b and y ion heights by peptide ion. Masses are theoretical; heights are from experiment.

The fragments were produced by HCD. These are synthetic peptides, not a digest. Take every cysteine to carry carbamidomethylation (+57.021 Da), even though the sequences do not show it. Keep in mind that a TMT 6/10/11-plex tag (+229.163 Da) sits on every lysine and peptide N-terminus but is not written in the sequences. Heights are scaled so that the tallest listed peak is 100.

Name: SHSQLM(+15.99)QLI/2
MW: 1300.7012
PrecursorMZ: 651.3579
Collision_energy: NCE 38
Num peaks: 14
132.102 7 y1
245.186 7 y2
317.202 6 b1
335.180 74 b4 2+
391.722 88 b5 2+
454.261 19 b2
465.239 100 b6 2+
529.269 34 b7 2+
541.293 19 b3
585.811 2 b8 2+
669.352 45 b4
782.436 33 b5
929.471 17 b6
1057.530 3 b7

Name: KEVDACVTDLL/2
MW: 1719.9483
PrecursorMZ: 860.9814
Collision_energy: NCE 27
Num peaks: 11
245.186 2 y2
461.261 1 y4
501.305 1 b5 2+
581.321 9 b6 2+
630.855 17 b7 2+
681.379 13 b8 2+
738.892 100 b9 2+
795.434 43 b10 2+
930.566 3 b4
1161.634 1 b6
1260.702 2 b7

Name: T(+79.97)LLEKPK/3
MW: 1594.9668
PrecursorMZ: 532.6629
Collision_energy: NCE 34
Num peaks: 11
376.276 10 y1
411.184 31 b1
415.797 54 y3 2+
473.328 72 y2
480.318 39 y4 2+
524.268 4 b2
536.860 54 y5 2+
562.330 31 b5 2+
593.402 100 y6 2+
637.352 8 b3
766.395 8 b4